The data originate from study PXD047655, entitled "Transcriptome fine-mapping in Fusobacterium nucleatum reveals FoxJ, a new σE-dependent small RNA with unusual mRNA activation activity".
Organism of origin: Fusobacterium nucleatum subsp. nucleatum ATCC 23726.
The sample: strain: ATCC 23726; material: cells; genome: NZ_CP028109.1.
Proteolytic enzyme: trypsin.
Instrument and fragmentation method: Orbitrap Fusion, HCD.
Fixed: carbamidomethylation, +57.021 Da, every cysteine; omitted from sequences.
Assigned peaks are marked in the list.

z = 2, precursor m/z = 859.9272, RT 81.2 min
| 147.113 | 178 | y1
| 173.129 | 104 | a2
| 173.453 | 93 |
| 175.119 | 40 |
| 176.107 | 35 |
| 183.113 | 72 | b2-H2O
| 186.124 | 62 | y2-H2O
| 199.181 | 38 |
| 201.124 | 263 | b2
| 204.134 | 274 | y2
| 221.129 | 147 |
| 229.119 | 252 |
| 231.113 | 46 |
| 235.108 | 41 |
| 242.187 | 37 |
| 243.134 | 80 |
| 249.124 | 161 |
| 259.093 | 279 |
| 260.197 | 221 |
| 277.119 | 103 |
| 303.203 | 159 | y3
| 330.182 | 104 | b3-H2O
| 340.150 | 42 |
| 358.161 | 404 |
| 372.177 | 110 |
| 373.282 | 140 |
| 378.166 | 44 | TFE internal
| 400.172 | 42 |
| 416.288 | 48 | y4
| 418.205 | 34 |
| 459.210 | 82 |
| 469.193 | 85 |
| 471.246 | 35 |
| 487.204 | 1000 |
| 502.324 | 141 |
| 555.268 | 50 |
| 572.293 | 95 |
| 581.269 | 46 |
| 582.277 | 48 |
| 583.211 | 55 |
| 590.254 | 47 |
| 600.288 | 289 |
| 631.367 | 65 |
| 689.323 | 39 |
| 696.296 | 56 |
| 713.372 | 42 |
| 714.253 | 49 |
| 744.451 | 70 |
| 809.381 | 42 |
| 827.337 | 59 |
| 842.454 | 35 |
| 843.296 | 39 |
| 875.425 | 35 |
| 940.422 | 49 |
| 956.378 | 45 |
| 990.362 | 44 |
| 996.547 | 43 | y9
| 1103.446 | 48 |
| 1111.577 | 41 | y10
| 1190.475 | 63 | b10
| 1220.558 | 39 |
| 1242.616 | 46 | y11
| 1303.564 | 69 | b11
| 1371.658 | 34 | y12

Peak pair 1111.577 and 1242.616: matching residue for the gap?
gap=131.039; residue=methionine (M); residue mass=131.040

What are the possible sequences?
VTFEMDSNHELIVGK [0.99]
Likely co-fragmented peptide: FTFTTDQSVVGDNER [z=2] - y1 175.119, b2 249.124, y3 418.205, y5 590.254, y6 689.323, y8 875.425